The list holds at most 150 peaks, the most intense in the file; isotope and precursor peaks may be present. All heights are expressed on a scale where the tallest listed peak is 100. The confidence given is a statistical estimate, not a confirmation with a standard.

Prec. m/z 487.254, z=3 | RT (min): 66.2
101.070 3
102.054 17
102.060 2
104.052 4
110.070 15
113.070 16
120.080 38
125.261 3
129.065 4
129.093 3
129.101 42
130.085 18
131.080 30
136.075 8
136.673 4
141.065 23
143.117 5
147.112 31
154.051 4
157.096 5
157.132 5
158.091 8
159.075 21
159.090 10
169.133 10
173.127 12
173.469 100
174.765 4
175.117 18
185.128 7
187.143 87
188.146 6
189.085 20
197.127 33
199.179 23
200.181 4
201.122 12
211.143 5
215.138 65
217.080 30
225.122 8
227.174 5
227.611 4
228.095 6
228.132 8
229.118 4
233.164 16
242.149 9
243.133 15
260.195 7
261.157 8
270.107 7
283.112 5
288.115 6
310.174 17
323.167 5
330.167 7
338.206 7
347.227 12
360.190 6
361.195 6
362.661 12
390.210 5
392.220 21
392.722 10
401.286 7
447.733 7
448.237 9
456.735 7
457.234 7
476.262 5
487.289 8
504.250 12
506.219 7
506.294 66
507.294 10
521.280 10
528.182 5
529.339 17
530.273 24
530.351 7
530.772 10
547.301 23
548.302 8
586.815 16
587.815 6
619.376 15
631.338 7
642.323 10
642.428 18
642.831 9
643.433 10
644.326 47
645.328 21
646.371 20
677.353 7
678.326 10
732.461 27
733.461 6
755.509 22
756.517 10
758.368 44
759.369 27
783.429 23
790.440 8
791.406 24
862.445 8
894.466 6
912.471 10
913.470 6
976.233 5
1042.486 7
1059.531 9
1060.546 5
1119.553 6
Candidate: GTELFEHVAESLK
Est. probability: 0.99
Runners-up: none found
Mods: none; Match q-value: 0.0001; Observed mass: 1458.740 Da
Labelled peaks: y1 147.112; y2 260.195; y3 347.227; y4 476.262; y5 547.301; y6 646.371; y7 783.429; y7^2 392.220; y8 912.471; y8^2 456.735; y9 1059.531; y9^2 530.273; y10^2 586.815; b2 159.075; b3 288.115; y1-H2O 129.101; y1-NH3 130.085; y8-H2O 894.466; y8-H2O^2 447.733; y11-H2O^2 642.323; b2-H2O 141.065; b3-H2O 270.107; a2 131.080; imm. E 102.054; imm. H 110.070; imm. F 120.080; y7^2 iso1 392.722; y8^2 iso1 457.234; y9^2 iso1 530.772; y5 iso1 548.302; y11-H2O^2 iso1 642.831; y8 iso1 913.470

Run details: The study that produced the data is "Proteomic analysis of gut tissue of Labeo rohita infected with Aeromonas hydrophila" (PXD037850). Biological source: Labeo rohita. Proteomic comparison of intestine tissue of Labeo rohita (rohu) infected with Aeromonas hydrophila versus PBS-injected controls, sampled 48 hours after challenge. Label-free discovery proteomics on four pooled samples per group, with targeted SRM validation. Sample details: material: intestine tissue; treatment: vehicle (PBS injection); time: 48 hours post infection. Protein digestion was performed with trypsin. Instrument: Orbitrap Fusion; fragmentation: HCD.